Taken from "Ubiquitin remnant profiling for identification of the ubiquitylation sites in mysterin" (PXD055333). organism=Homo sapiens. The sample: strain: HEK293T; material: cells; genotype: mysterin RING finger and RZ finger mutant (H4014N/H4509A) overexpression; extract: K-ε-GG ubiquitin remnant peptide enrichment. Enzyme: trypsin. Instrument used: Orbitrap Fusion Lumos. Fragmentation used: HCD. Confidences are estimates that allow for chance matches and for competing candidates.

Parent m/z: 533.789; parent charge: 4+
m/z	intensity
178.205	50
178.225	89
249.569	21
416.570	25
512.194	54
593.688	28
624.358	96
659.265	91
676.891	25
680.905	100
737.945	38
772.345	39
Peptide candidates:
- HDVC(cam)FLITVRPTKPYGTK	tentative
Precursor neutral mass: 2131.127 Da
Assigned peaks: {"680.91": "y12^2", "624.36": "y11^2", "659.27": "b5", "512.19": "b4", "772.35": "b6", "416.57": "y11^3"}